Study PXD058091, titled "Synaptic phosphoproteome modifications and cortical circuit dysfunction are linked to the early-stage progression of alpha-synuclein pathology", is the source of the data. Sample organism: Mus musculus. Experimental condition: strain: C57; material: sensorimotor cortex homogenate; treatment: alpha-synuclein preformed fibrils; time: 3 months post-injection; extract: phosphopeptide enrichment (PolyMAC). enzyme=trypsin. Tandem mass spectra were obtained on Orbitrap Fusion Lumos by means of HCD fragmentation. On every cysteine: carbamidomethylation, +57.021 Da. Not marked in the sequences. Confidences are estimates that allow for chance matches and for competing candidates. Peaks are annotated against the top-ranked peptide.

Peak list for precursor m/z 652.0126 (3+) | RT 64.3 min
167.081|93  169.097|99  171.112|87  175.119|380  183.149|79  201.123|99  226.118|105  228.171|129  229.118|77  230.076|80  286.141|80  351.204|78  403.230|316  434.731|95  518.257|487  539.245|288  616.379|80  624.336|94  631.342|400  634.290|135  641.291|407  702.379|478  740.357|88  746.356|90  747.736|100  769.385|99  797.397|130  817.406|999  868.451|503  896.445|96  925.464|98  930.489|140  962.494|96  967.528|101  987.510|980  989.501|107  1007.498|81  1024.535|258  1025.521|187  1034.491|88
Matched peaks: y1 +R 175.119, y3 +LD 403.230, y4 +D 518.257, y5 +L 631.342, y6 +A 702.379, y7 +D 817.406, y8 +L 930.489, y9 +G 987.510, b2 +VK 228.171, b9 868.451, b9²⁺ 434.731, b10 +V 967.528, b11 +G 1024.535, internal PA 169.097, internal GL 171.112, internal LD-CO 201.123, internal PAG 226.118, internal LD 229.118, internal ND 230.076, internal GLD 286.141
Call: VKPAGSVNDVGLDALDLDR
Confidence: 99%
Other candidates: none
Calculated monoisotopic mass: 1953.0167 Da | Precursor error: -0.4 ppm | Backbone bonds with an ion: 10 of 18 | Protein: Ena/VASP-like protein (Evl, P70429) | Protein's organism: Mus musculus | Order not fixed by the main ion series: V1-K2, P3-D9, L17-D18